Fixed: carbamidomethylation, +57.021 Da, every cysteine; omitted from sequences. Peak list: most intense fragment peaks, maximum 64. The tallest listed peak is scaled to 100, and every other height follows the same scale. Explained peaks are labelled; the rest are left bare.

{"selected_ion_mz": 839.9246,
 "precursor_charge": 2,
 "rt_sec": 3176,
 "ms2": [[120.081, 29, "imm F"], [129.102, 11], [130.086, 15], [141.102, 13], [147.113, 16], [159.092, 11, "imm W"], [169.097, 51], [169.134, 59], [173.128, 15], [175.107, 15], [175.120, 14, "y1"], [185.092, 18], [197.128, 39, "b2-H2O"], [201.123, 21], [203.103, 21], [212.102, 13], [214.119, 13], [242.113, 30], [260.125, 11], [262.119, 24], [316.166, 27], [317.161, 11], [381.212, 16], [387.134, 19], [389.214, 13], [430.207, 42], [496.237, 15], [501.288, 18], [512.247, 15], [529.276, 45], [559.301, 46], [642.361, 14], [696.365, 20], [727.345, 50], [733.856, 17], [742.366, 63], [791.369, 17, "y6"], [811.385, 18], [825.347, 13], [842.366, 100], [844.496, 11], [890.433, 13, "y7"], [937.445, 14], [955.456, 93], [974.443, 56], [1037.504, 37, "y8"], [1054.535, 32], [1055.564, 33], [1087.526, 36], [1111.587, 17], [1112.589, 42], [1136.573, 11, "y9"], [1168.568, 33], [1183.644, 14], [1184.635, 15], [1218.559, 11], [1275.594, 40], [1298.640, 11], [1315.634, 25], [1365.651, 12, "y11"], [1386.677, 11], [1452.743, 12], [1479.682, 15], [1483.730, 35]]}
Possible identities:
1. LTVNDVFVTEEWAR [90%]
PTMs: none; Elemental formula: C76H115N19O24; Bonds covered: 6 of 13; Protein match: Peroxiredoxin-5, mitochondrial (PRDX5, Q9BGI1); Residues: 131-144; Peptide ends: one end was not made by the enzyme; Order not fixed by the main ion series: L1-V3, N4-D5, T9-A13

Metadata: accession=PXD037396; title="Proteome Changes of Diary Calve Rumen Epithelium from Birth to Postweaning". The material is from Bos taurus. The sample: strain: Holstein; material: rumen epithelium. Proteolysis: trypsin. Peptides were fragmented with HCD and the spectra were recorded on Q Exactive HF.